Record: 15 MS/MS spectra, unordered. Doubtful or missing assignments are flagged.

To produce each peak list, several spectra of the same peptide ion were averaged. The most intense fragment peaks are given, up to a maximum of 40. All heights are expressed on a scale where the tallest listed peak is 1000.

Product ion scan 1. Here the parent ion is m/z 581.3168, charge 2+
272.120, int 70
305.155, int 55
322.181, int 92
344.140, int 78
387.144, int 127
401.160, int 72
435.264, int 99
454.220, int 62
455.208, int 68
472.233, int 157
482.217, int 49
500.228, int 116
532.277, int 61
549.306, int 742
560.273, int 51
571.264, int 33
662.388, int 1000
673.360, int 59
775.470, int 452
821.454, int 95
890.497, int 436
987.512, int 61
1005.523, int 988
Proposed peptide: GVDDLINIFR (99%)
Modifications: none
Elemental formula: C52H84N14O16
Share of listed intensity explained: 90%
Ions assigned:
272.120, int 70 b3+
305.155, int 55 y2-NH3+
322.181, int 92 y2+
344.140, int 78 int(DDL)
387.144, int 127 b4+
401.160, int 72 none
435.264, int 99 y3+
454.220, int 62 none
455.208, int 68 none
472.233, int 157 a5+
482.217, int 49 b5-H2O+
500.228, int 116 b5+
532.277, int 61 y4-NH3+
549.306, int 742 y4+
560.273, int 51 none
571.264, int 33 none
662.388, int 1000 y5+
673.360, int 59 none
775.470, int 452 y6+
821.454, int 95 none
890.497, int 436 y7+
987.512, int 61 none
1005.523, int 988 y8+

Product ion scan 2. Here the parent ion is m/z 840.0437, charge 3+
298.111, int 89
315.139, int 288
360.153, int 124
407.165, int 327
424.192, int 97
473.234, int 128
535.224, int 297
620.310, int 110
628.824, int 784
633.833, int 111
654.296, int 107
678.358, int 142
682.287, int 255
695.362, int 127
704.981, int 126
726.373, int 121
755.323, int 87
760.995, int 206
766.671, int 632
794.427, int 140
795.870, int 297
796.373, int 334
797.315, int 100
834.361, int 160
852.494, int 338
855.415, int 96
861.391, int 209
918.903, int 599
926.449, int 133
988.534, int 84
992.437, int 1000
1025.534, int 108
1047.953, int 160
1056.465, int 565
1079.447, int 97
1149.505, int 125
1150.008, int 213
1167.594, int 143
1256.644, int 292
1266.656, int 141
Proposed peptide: GYWQFDMGDLLIDGHSTGFC(+57.02)AK (90%)
Modifications: carbamidomethylation on C20
Elemental formula: C113H160N28O34S2
Share of listed intensity explained: 61%
Ions assigned:
298.111, int 89 none
315.139, int 288 int(WQ)
360.153, int 124 none
407.165, int 327 b3+
424.192, int 97 none
473.234, int 128 none
535.224, int 297 b4+
620.310, int 110 none
628.824, int 784 none
633.833, int 111 none
654.296, int 107 a5+
678.358, int 142 none
682.287, int 255 b5+
695.362, int 127 none
704.981, int 126 none
726.373, int 121 none
755.323, int 87 none
760.995, int 206 none
766.671, int 632 y20+++
794.427, int 140 none
795.870, int 297 y15++
796.373, int 334 y15++ M+1
797.315, int 100 b6+
834.361, int 160 parent-NH3+++
852.494, int 338 none
855.415, int 96 none
861.391, int 209 y16++
918.903, int 599 y17++
926.449, int 133 none
988.534, int 84 none
992.437, int 1000 y18++
1025.534, int 108 none
1047.953, int 160 y19-NH3++
1056.465, int 565 y19++
1079.447, int 97 y10+
1149.505, int 125 y20++
1150.008, int 213 y20++ M+1
1167.594, int 143 none
1256.644, int 292 none
1266.656, int 141 none

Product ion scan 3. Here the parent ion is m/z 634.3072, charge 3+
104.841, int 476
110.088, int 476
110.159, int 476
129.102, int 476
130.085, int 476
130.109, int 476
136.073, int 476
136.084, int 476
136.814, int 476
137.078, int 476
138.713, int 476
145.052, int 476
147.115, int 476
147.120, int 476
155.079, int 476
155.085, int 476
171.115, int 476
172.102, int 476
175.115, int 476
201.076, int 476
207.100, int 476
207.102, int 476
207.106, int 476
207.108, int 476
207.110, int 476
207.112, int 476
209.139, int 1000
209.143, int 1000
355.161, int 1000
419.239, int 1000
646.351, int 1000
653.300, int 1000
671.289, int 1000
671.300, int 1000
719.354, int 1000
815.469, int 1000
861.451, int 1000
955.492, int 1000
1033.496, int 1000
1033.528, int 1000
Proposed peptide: HVESSMLNQQTEQLEK (60%) / anything else (40%)
Ions assigned:
104.841, int 476 none
110.088, int 476 none
110.159, int 476 none
129.102, int 476 y1-H2O+
130.085, int 476 y1-NH3+
130.109, int 476 none
136.073, int 476 none
136.084, int 476 none
136.814, int 476 none
137.078, int 476 none
138.713, int 476 none
145.052, int 476 none
147.115, int 476 y1+
147.120, int 476 none
155.079, int 476 none
155.085, int 476 none
171.115, int 476 none
172.102, int 476 none
175.115, int 476 none
201.076, int 476 none
207.100, int 476 none
207.102, int 476 none
207.106, int 476 none
207.108, int 476 none
207.110, int 476 none
207.112, int 476 none
209.139, int 1000 a2+
209.143, int 1000 none
355.161, int 1000 none
419.239, int 1000 none
646.351, int 1000 y5+
653.300, int 1000 none
671.289, int 1000 b6+
671.300, int 1000 none
719.354, int 1000 none
815.469, int 1000 none
861.451, int 1000 none
955.492, int 1000 none
1033.496, int 1000 none
1033.528, int 1000 none

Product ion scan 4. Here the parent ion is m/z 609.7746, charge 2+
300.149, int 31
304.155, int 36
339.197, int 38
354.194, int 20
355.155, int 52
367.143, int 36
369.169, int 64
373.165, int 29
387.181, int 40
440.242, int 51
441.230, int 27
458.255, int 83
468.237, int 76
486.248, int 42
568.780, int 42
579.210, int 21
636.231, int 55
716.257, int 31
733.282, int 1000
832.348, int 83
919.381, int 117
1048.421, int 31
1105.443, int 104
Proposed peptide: IGESVPGC(+57.02)DER (99%)
Modifications: carbamidomethylation on C8
Elemental formula: C48H79N15O20S
Share of listed intensity explained: 89%
Ions assigned:
300.149, int 31 b3+
304.155, int 36 y2+
339.197, int 38 none
354.194, int 20 none
355.155, int 52 none
367.143, int 36 y6++
369.169, int 64 b4-H2O+
373.165, int 29 int(GESV)
387.181, int 40 b4+
440.242, int 51 none
441.230, int 27 none
458.255, int 83 a5+
468.237, int 76 b5-H2O+
486.248, int 42 b5+
568.780, int 42 none
579.210, int 21 y4+
636.231, int 55 y5+
716.257, int 31 y6-NH3+
733.282, int 1000 y6+
832.348, int 83 y7+
919.381, int 117 y8+
1048.421, int 31 y9+
1105.443, int 104 y10+

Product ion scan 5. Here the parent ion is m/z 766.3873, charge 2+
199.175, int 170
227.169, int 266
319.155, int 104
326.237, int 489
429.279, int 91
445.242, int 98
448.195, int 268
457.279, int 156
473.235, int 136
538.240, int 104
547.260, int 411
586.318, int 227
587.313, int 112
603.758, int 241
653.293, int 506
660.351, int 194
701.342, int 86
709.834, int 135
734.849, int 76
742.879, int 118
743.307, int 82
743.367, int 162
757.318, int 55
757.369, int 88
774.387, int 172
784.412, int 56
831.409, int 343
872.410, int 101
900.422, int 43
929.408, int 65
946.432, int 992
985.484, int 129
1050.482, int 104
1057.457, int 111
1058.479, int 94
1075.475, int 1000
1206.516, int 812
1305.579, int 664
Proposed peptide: IIVMEN(+0.98)GNIVEDGK (99%)
Modifications: deamidation on N6
Elemental formula: C65H110N16O24S
Share of listed intensity explained: 90%
Ions assigned:
199.175, int 170 a2+
227.169, int 266 b2+
319.155, int 104 y3+
326.237, int 489 b3+
429.279, int 91 a4+
445.242, int 98 none
448.195, int 268 y4+
457.279, int 156 b4+
473.235, int 136 int(IVME)
538.240, int 104 y10++
547.260, int 411 y5+
586.318, int 227 b5+
587.313, int 112 b5+ M+1
603.758, int 241 y11++
653.293, int 506 y12++
660.351, int 194 y6+
701.342, int 86 b6+
709.834, int 135 y13++
734.849, int 76 none
742.879, int 118 none
743.307, int 82 none
743.367, int 162 none
757.318, int 55 none
757.369, int 88 parent-H2O++
774.387, int 172 y7+
784.412, int 56 none
831.409, int 343 y8+
872.410, int 101 b8+
900.422, int 43 none
929.408, int 65 y9-NH3+
946.432, int 992 y9+
985.484, int 129 b9+
1050.482, int 104 none
1057.457, int 111 y10-H2O+
1058.479, int 94 none
1075.475, int 1000 y10+
1206.516, int 812 y11+
1305.579, int 664 y12+

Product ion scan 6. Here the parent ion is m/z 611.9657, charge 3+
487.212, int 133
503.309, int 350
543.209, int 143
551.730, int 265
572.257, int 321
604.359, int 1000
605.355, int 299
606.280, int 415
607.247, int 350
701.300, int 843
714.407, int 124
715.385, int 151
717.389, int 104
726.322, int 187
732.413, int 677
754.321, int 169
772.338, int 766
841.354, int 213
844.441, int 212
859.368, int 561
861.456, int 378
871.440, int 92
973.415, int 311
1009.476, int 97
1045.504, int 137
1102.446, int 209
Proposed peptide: KPSGSDEASNEQTSVLGK (90%)
Modifications: none
Elemental formula: C74H124N22O32
Share of listed intensity explained: 94%
Ions assigned:
487.212, int 133 b10++
503.309, int 350 y5+
543.209, int 143 b11-NH3++
551.730, int 265 b11++
572.257, int 321 b6+
604.359, int 1000 y6+
605.355, int 299 y6+ M+1
606.280, int 415 parent-NH3+++
607.247, int 350 b12-NH3++
701.300, int 843 b7+
714.407, int 124 y7-H2O+
715.385, int 151 y7-NH3+
717.389, int 104 none
726.322, int 187 none
732.413, int 677 y7+
754.321, int 169 b8-H2O+
772.338, int 766 b8+
841.354, int 213 b9-H2O+
844.441, int 212 y8-NH3+
859.368, int 561 b9+
861.456, int 378 y8+
871.440, int 92 none
973.415, int 311 b10+
1009.476, int 97 none
1045.504, int 137 y10-NH3+
1102.446, int 209 b11+

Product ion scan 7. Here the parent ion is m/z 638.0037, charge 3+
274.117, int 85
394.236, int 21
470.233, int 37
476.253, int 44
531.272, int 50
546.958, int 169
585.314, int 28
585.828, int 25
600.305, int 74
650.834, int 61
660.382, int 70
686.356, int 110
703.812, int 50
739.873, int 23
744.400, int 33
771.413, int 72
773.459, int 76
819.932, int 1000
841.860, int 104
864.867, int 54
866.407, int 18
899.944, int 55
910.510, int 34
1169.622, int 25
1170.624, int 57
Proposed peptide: IC(+57.02)PGLAMGTTHIALMVAR (99%)
Modifications: carbamidomethylation on C2
Elemental formula: C82H142N24O22S3
Share of listed intensity explained: 82%
Ions assigned:
274.117, int 85 b2+
394.236, int 21 none
470.233, int 37 int(PGLAM)
476.253, int 44 y4+
531.272, int 50 none
546.958, int 169 y16+++
585.314, int 28 y11++
585.828, int 25 none
600.305, int 74 y17+++
650.834, int 61 y12++
660.382, int 70 y6+
686.356, int 110 y13++
703.812, int 50 none
739.873, int 23 none
744.400, int 33 none
771.413, int 72 y15++
773.459, int 76 y7+
819.932, int 1000 y16++
841.860, int 104 none
864.867, int 54 none
866.407, int 18 none
899.944, int 55 y17++
910.510, int 34 y8+
1169.622, int 25 y11+
1170.624, int 57 none

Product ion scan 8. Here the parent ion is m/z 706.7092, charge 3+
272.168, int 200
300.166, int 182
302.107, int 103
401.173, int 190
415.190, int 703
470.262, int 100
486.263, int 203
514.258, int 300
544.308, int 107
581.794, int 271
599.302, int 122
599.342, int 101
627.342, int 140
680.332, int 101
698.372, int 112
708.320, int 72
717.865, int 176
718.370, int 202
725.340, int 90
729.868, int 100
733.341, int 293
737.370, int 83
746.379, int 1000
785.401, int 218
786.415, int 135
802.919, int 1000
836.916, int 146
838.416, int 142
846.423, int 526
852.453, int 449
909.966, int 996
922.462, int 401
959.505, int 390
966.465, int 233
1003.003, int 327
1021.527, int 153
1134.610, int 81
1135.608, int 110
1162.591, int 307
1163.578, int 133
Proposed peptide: IWDVIGGGWLVHSVESHVK (99%)
Modifications: none
Elemental formula: C99H148N26O26
Share of listed intensity explained: 73%
Ions assigned:
272.168, int 200 none
300.166, int 182 b2+
302.107, int 103 int(WD)
401.173, int 190 int(WDV)
415.190, int 703 b3+
470.262, int 100 y4+
486.263, int 203 a4+
514.258, int 300 b4+
544.308, int 107 none
581.794, int 271 none
599.302, int 122 y5+
599.342, int 101 a5+
627.342, int 140 b5+
680.332, int 101 none
698.372, int 112 y6+
708.320, int 72 none
717.865, int 176 y13++
718.370, int 202 y13++ M+1
725.340, int 90 none
729.868, int 100 none
733.341, int 293 none
737.370, int 83 y14-H2O++
746.379, int 1000 y14++
785.401, int 218 y7+
786.415, int 135 y7+ M+1
802.919, int 1000 y15++
836.916, int 146 none
838.416, int 142 none
846.423, int 526 none
852.453, int 449 y16++
909.966, int 996 y17++
922.462, int 401 y8+
959.505, int 390 none
966.465, int 233 b9-H2O+
1003.003, int 327 y18++
1021.527, int 153 y9+
1134.610, int 81 y10+
1135.608, int 110 y10+ M+1
1162.591, int 307 none
1163.578, int 133 none

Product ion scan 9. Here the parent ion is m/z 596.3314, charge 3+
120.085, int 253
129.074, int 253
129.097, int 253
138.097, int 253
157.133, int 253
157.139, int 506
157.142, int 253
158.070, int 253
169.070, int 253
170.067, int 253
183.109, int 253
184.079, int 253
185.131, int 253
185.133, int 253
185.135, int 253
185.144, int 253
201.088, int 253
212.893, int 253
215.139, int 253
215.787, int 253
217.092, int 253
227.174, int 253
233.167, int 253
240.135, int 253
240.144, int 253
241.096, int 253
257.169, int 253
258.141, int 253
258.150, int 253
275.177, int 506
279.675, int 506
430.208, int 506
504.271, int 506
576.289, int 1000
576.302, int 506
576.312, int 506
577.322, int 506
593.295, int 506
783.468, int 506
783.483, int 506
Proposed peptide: IAELKEVLESVTAEQK (90%)
Modifications: none
Elemental formula: C78H135N19O28
Share of listed intensity explained: 17%
Ions assigned:
120.085, int 253 none
129.074, int 253 none
129.097, int 253 none
138.097, int 253 none
157.133, int 253 a2+
157.139, int 506 none
157.142, int 253 none
158.070, int 253 none
169.070, int 253 none
170.067, int 253 none
183.109, int 253 none
184.079, int 253 none
185.131, int 253 b2+
185.133, int 253 none
185.135, int 253 none
185.144, int 253 none
201.088, int 253 none
212.893, int 253 none
215.139, int 253 none
215.787, int 253 none
217.092, int 253 none
227.174, int 253 none
233.167, int 253 none
240.135, int 253 none
240.144, int 253 none
241.096, int 253 none
257.169, int 253 none
258.141, int 253 y2-NH3+
258.150, int 253 none
275.177, int 506 y2+
279.675, int 506 none
430.208, int 506 none
504.271, int 506 none
576.289, int 1000 none
576.302, int 506 y5+
576.312, int 506 none
577.322, int 506 none
593.295, int 506 none
783.468, int 506 b7+
783.483, int 506 none

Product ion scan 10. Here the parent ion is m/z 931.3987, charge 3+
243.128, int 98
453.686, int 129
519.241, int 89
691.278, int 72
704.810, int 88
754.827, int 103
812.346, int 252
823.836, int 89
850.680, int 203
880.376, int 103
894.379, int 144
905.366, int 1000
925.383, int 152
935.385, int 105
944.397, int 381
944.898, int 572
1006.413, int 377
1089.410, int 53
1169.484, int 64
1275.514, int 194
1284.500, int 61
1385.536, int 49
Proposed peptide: IEPFKPC(+57.02)DEQYTDYTPC(+57.02)EEQSR (90%)
Modifications: carbamidomethylation on C7 and carbamidomethylation on C17
Elemental formula: C119H174N30O44S2
Share of listed intensity explained: 86%
Ions assigned:
243.128, int 98 b2+
453.686, int 129 none
519.241, int 89 y4+
691.278, int 72 none
704.810, int 88 none
754.827, int 103 b12++
812.346, int 252 b13++
823.836, int 89 none
850.680, int 203 y20+++
880.376, int 103 none
894.379, int 144 none
905.366, int 1000 y7+
925.383, int 152 parent-H2O+++
935.385, int 105 b15-H2O++
944.397, int 381 b15++
944.898, int 572 b15++ M+1
1006.413, int 377 y8+
1089.410, int 53 y17++
1169.484, int 64 y9+
1275.514, int 194 y20++
1284.500, int 61 y10+
1385.536, int 49 y11+

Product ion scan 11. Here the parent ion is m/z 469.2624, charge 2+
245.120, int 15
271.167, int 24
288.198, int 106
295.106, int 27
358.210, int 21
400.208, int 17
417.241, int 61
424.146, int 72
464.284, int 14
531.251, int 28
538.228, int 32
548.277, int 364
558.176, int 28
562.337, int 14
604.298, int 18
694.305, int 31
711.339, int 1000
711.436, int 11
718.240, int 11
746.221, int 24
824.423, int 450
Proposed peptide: ILYMEIR (99%)
Modifications: none
Elemental formula: C43H72N10O11S
Share of listed intensity explained: 92%
Ions assigned:
245.120, int 15 none
271.167, int 24 y2-NH3+
288.198, int 106 y2+
295.106, int 27 int(YM)
358.210, int 21 none
400.208, int 17 y3-NH3+
417.241, int 61 y3+
424.146, int 72 int(YME)
464.284, int 14 none
531.251, int 28 y4-NH3+
538.228, int 32 none
548.277, int 364 y4+
558.176, int 28 none
562.337, int 14 none
604.298, int 18 none
694.305, int 31 y5-NH3+
711.339, int 1000 y5+
711.436, int 11 none
718.240, int 11 none
746.221, int 24 none
824.423, int 450 y6+

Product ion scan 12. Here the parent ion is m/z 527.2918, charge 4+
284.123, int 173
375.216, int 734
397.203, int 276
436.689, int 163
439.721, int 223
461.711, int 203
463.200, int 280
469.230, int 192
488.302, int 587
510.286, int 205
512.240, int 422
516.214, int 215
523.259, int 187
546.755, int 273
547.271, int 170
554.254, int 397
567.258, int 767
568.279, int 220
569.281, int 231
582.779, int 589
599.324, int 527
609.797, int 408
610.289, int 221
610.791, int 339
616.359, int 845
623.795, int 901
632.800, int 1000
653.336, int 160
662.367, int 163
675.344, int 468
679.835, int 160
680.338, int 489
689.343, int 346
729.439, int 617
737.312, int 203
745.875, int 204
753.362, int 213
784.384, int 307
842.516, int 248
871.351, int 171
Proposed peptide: IPDAIHHHGGGATLLQILDK (90%)
Modifications: none
Elemental formula: C94H152N28O27
Share of listed intensity explained: 54%
Ions assigned:
284.123, int 173 int(PDA)
375.216, int 734 y3+
397.203, int 276 b4+
436.689, int 163 none
439.721, int 223 none
461.711, int 203 none
463.200, int 280 none
469.230, int 192 none
488.302, int 587 y4+
510.286, int 205 b5+
512.240, int 422 none
516.214, int 215 none
523.259, int 187 none
546.755, int 273 b11++
547.271, int 170 none
554.254, int 397 none
567.258, int 767 none
568.279, int 220 none
569.281, int 231 none
582.779, int 589 none
599.324, int 527 y5-NH3+
609.797, int 408 none
610.289, int 221 none
610.791, int 339 none
616.359, int 845 y5+
623.795, int 901 b13-H2O++
632.800, int 1000 b13++
653.336, int 160 y13-NH3++
662.367, int 163 none
675.344, int 468 none
679.835, int 160 none
680.338, int 489 b14-H2O++
689.343, int 346 b14++
729.439, int 617 y6+
737.312, int 203 none
745.875, int 204 b15++
753.362, int 213 none
784.384, int 307 b7+
842.516, int 248 y7+
871.351, int 171 none

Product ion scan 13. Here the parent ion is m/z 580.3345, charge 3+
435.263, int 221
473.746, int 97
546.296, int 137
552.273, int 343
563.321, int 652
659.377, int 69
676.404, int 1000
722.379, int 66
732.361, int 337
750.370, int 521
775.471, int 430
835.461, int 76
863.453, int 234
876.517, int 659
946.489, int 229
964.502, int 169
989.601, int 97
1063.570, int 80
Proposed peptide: KEFFPTITVLQIFR (99%)
Modifications: none
Elemental formula: C85H131N19O20
Share of listed intensity explained: 100%
Ions assigned:
435.263, int 221 y3+
473.746, int 97 b8-H2O++
546.296, int 137 y4-NH3+
552.273, int 343 b4+
563.321, int 652 y4+
659.377, int 69 y5-NH3+
676.404, int 1000 y5+
722.379, int 66 a6+
732.361, int 337 b6-H2O+
750.370, int 521 b6+
775.471, int 430 y6+
835.461, int 76 a7+
863.453, int 234 b7+
876.517, int 659 y7+
946.489, int 229 b8-H2O+
964.502, int 169 b8+
989.601, int 97 y8+
1063.570, int 80 b9+

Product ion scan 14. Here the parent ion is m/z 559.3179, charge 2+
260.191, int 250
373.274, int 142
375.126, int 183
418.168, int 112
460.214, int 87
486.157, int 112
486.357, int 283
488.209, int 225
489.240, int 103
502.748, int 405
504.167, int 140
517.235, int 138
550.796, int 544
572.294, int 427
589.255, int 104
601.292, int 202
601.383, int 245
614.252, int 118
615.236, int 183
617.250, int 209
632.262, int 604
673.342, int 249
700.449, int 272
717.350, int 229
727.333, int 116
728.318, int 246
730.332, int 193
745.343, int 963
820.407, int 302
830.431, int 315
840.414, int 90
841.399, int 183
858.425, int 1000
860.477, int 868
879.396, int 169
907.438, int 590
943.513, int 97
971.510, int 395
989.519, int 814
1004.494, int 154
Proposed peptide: KEC(+57.02)VDLLLK (99%)
Modifications: carbamidomethylation on C3
Elemental formula: C49H88N12O15S
Share of listed intensity explained: 73%
Ions assigned:
260.191, int 250 y2+
373.274, int 142 y3+
375.126, int 183 int(C(+57.02)VD)
418.168, int 112 b3+
460.214, int 87 none
486.157, int 112 none
486.357, int 283 y4+
488.209, int 225 int(C(+57.02)VDL)
489.240, int 103 a4+
502.748, int 405 none
504.167, int 140 int(EC(+57.02)VD)
517.235, int 138 b4+
550.796, int 544 parent-NH3++
572.294, int 427 none
589.255, int 104 none
601.292, int 202 none
601.383, int 245 y5+
614.252, int 118 b5-H2O+
615.236, int 183 b5-NH3+
617.250, int 209 none
632.262, int 604 b5+
673.342, int 249 none
700.449, int 272 y6+
717.350, int 229 a6+
727.333, int 116 b6-H2O+
728.318, int 246 b6-NH3+
730.332, int 193 none
745.343, int 963 b6+
820.407, int 302 none
830.431, int 315 a7+
840.414, int 90 b7-H2O+
841.399, int 183 b7-NH3+
858.425, int 1000 b7+
860.477, int 868 y7+
879.396, int 169 none
907.438, int 590 none
943.513, int 97 a8+
971.510, int 395 b8+
989.519, int 814 y8+
1004.494, int 154 none

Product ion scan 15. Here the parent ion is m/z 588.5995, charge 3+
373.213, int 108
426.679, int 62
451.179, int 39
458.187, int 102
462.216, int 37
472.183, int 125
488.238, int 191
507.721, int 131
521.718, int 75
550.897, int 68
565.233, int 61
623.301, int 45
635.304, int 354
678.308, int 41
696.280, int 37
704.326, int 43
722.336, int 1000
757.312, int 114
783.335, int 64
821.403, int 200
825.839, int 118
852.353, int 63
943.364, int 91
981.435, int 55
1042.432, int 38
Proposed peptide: IHKDEC(+57.02)C(+57.02)VSFDTPR (99%)
Modifications: carbamidomethylation on C6 and carbamidomethylation on C7
Elemental formula: C73H114N22O25S2
Share of listed intensity explained: 87%
Ions assigned:
373.213, int 108 y3+
426.679, int 62 none
451.179, int 39 int(SFDT)
458.187, int 102 none
462.216, int 37 none
472.183, int 125 b7++
488.238, int 191 y4+
507.721, int 131 none
521.718, int 75 b8++
550.897, int 68 y13+++
565.233, int 61 b9++
623.301, int 45 b5+
635.304, int 354 y5+
678.308, int 41 none
696.280, int 37 b11++
704.326, int 43 y6-H2O+
722.336, int 1000 y6+
757.312, int 114 y12++
783.335, int 64 b6+
821.403, int 200 y7+
825.839, int 118 y13++
852.353, int 63 none
943.364, int 91 b7+
981.435, int 55 y8+
1042.432, int 38 b8+

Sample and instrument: The sample was taken from Zea mays. Fragmentation was carried out by CID.